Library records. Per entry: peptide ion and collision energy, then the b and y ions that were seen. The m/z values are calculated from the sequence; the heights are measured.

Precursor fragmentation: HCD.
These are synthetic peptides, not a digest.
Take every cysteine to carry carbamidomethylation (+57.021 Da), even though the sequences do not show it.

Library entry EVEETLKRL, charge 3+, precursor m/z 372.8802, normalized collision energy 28
132.102 33 y1
229.118 5 b2
265.195 7 y4++
288.203 19 y2
315.719 44 y5++
380.240 35 y6++
416.298 49 y3
444.761 100 y7++
494.295 9 y8++
529.382 28 y4
630.430 47 y5
759.472 7 y6
888.515 2 y7

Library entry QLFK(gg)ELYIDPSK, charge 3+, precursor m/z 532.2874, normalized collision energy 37
147.113 10 y1
234.145 16 y2
242.150 4 b2
331.198 100 y3
389.218 3 b3
446.225 23 y4
559.309 18 y5
722.372 22 y6
835.456 5 y7
964.499 3 y8

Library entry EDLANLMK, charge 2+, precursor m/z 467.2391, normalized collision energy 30
147.113 32 y1
245.077 15 b2
278.153 35 y2
345.204 7 y6++
358.161 1 b3
391.237 19 y3
505.280 50 y4
576.317 100 y5
689.401 38 y6
804.428 13 y7

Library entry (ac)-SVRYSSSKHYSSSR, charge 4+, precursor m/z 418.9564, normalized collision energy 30
175.119 10 y1
193.113 2 b3++
262.151 5 y2
274.645 2 b4++
300.143 6 y5++
317.826 2 y8+++
318.161 3 b5++
346.837 4 y9+++
349.183 33 y3
368.672 65 y6++
375.848 3 y10+++
385.219 41 b3
430.202 2 y11+++
432.720 7 y7++
436.215 67 y4
442.214 3 b11+++
476.236 20 y8++
482.236 34 y12+++
515.259 100 y13+++
519.752 38 y9++
537.770 6 b9++
548.283 17 b4
563.268 14 y10++
599.278 68 y5
619.302 2 b10++
635.315 7 b5
644.799 6 y11++
722.347 1 b6
736.337 30 y6
937.474 5 b8

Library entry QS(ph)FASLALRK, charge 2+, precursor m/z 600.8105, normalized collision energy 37
147.113 7 y1
296.064 4 b2
300.713 3 y5++
303.214 12 y2
344.229 8 y6++
379.748 12 y7++
416.298 19 y3
453.282 1 y8++
487.335 67 y4
527.758 6 b9++
600.419 44 y5
687.451 100 y6
758.488 56 y7
905.557 20 y8

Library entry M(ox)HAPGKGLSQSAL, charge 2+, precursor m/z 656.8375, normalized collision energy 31
132.102 6 y1
203.139 6 y2
285.102 97 b2
290.171 5 y3
356.139 100 b3
404.710 3 b8++
418.230 4 y4
448.226 4 b9++
505.262 3 y5
512.256 7 b10++
555.772 14 b11++
591.290 22 b12++
638.308 5 b6
808.413 13 b8
860.484 6 y9
895.445 5 b9
957.536 92 y10
1023.504 3 b10
1028.573 31 y11

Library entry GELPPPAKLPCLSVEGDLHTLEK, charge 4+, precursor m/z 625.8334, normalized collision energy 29
147.113 11 y1
187.071 52 b2
276.155 4 y2
300.155 25 b3
314.177 4 y5++
370.719 20 y6++
389.239 5 y3
397.208 6 b4
456.743 7 y8++
490.287 11 y4
494.261 2 b5
521.264 6 y9++
533.268 17 y14+++
570.798 6 y10++
613.661 2 y16+++
614.314 11 y11++
627.346 10 y5
637.352 6 b12++
669.691 30 y18+++
670.856 5 y12++
702.042 100 y19+++
734.393 85 y20+++
740.430 8 y6
742.393 5 b21+++
750.872 4 y13++
799.398 18 y14++
823.435 2 b16++
855.457 4 y7
855.940 4 y15++
912.479 24 y8
919.988 4 y16++
955.506 2 y17++
1004.033 25 y18++
1041.521 26 y9
1052.559 11 y19++
1140.589 7 y10
1227.622 11 y11
1340.706 1 y12
1597.789 2 y14

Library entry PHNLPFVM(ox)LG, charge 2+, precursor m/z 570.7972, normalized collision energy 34
189.123 65 y2
235.119 64 b2
280.153 11 b5++
336.159 36 y3
349.162 48 b3
353.687 21 b6++
403.221 33 b7++
462.246 87 b4
476.739 16 b8++
559.299 12 b5
679.348 16 y6
706.367 100 b6
805.436 80 b7
952.471 27 b8

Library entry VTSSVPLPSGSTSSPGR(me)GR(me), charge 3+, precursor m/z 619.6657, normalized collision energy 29
201.123 5 b2
375.187 3 b4
474.256 2 b5
587.302 13 y12++
643.844 2 y13++
692.371 100 y14++
741.905 3 y15++
785.421 3 y16++
828.937 13 y17++
879.461 2 y18++

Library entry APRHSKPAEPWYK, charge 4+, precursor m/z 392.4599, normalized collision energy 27
147.113 28 y1
169.097 12 b2
231.632 10 b4++
275.148 2 b5++
282.496 4 b8+++
297.158 92 y4++
310.176 89 y2
325.198 5 b3
325.510 21 b9+++
339.196 19 b6++
357.861 18 b10+++
387.722 8 b7++
419.888 2 b11+++
423.241 20 b8++
445.724 15 y7++
462.257 10 b4
487.762 70 b9++
496.255 51 y3
499.265 29 y12+++
536.288 15 b10++
549.289 12 b5
593.308 100 y4
629.328 4 b11++
677.384 14 b6
793.388 2 y6
890.441 7 y7

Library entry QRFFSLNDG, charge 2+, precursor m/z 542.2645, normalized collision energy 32
191.066 35 y2
285.167 18 b2
305.109 16 y3
432.235 11 b3
579.304 41 b4
666.336 100 b5
779.420 63 b6
893.463 49 b7

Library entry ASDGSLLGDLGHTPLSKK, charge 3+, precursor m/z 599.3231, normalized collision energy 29
147.113 10 y1
159.076 54 b2
274.103 14 b3
275.208 3 y2
331.125 5 b4
362.240 8 y3
418.157 3 b5
434.256 2 y8++
475.324 7 y4
490.798 28 y9++
531.241 3 b6
548.311 4 y10++
572.377 27 y5
576.822 52 y11++
633.364 58 y12++
644.325 1 b7
673.424 22 y6
689.906 36 y13++
733.422 24 y14++
761.381 5 b16++
761.933 60 y15++
810.483 50 y7
819.446 100 y16++
862.963 31 y17++
867.505 86 y8
980.589 100 y9
1095.616 2 y10
1152.637 8 y11
1265.721 2 y12

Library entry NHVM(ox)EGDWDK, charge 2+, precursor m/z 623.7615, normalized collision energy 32
147.113 27 y1
252.109 100 b2
262.140 25 y2
351.178 38 b3
448.219 32 y3
498.213 7 b4
563.246 5 y4
566.740 23 y9++
620.267 15 y5
627.255 4 b5
684.277 2 b6
749.310 10 y6
799.304 15 b7
896.345 22 y7
985.383 2 b8
995.414 23 y8
1100.410 5 b9

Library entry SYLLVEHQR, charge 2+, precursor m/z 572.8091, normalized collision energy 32
175.119 11 y1
251.103 90 b2
285.143 1 y4++
303.178 10 y2
334.677 11 y5++
364.187 60 b3
391.219 20 y6++
440.236 29 y3
447.761 31 y7++
477.271 10 b4
529.293 6 y8++
569.279 61 y4
576.339 2 b5
668.347 100 y5
781.432 91 y6
894.516 53 y7